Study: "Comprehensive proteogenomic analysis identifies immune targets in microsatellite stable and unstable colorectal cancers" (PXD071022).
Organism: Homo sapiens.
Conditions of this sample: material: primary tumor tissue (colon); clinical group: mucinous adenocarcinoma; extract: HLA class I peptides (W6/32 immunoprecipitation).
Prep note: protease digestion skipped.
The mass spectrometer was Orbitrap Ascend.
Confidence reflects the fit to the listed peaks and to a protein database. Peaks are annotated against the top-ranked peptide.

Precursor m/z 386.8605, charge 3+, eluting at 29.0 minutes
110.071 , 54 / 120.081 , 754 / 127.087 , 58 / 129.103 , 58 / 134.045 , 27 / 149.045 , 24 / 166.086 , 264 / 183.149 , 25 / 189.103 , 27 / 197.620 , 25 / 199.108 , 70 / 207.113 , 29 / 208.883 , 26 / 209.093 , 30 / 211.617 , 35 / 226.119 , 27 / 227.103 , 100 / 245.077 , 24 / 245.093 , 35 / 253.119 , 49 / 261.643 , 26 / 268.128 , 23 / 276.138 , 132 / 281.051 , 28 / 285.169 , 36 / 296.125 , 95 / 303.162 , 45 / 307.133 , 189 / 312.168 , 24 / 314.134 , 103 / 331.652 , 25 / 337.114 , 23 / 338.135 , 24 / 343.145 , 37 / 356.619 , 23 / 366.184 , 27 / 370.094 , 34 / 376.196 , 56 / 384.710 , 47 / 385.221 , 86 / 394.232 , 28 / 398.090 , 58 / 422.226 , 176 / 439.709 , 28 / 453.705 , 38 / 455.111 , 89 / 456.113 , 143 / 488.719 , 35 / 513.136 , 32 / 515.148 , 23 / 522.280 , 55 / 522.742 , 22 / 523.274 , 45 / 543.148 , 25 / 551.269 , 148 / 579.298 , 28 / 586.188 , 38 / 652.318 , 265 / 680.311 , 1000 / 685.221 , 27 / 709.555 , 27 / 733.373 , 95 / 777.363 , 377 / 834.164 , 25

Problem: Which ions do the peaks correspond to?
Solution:
| m/z | ion |
|---|---|
| 110.071 | immonium H |
| 120.081 | immonium F |
| 127.087 | b2-NH3^2 |
| 166.086 | y1 |
| 261.643 | b4^2 |
| 303.162 | b5-H2O^2 |
| 312.168 | b5^2 |
| 376.196 | b6^2 |
| 385.221 | b3 |
| 522.280 | b4 |
| 733.373 | b6-H2O |

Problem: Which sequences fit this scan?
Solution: RLDHTQQNF
Certainty: high
Probable second peptide in the scan: RQHEEPESF, 3+, precursor 386.85. Ions: y2 253.119, b2 285.169, b3 422.226, b4 551.269, b5 680.311, b6 777.363